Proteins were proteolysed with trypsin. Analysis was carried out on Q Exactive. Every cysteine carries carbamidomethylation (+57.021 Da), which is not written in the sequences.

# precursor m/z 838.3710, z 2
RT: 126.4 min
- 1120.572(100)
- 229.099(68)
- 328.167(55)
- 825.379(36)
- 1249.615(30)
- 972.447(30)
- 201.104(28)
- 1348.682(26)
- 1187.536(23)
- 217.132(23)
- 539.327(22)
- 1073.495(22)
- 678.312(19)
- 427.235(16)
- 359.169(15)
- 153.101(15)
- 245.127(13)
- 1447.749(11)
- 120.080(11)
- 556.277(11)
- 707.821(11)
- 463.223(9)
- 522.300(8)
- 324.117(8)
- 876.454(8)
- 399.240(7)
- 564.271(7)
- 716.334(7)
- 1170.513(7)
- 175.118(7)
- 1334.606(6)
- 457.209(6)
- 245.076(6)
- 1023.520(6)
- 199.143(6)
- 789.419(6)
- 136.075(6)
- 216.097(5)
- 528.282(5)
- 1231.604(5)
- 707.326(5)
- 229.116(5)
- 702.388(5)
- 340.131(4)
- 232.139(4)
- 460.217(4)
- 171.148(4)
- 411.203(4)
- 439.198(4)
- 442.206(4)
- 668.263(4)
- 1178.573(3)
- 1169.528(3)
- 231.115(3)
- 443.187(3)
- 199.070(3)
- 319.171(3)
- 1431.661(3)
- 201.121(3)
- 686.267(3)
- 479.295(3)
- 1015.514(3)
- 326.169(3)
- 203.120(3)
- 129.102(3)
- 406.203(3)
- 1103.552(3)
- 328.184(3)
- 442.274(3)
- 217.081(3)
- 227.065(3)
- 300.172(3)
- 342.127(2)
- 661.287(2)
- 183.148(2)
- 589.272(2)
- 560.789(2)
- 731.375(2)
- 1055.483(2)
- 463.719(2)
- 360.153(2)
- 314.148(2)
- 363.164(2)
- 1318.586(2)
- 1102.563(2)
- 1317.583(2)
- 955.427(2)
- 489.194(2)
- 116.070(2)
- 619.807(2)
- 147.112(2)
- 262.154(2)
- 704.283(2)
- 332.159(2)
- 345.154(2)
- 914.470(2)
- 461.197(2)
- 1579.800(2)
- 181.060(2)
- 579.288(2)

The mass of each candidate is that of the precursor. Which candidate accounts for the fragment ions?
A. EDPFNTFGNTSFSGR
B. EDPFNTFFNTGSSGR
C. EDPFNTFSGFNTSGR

Candidate B.

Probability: 99%
Annotation:
  825.379 y(8)
  972.447 y(9)
  1187.536 y(11)
  1073.495 y(10)
  678.312 y(7)
  359.169 PFN internal
  120.080 imm F
  707.821 y(13)-NH3(2+)
  463.223 y(5)
  324.117 b(3)-H2O
  564.271 y(6)
  716.334 y(13)(2+)
  1170.513 y(11)-NH3
  175.118 y(1)
  1334.606 y(12)
  245.076 b(2)
  707.326 y(13)-H2O(2+)
  232.139 y(2)
  460.217 PFNT internal
  1169.528 y(11)-H2O
  319.171 y(3)
  1431.661 y(13)
  686.267 b(6)-H2O
  406.203 y(4)
  217.081 a(2)
  227.065 b(2)-H2O
  342.127 b(3)
  661.287 y(7)-NH3
  1055.483 y(10)-H2O
  360.153 DPF internal
  363.164 FNT internal
  1318.586 y(12)-NH3+i
  1317.583 y(12)-NH3
  955.427 y(9)-NH3
  489.194 b(4)
  704.283 b(6)
  345.154 FNT-H2O internal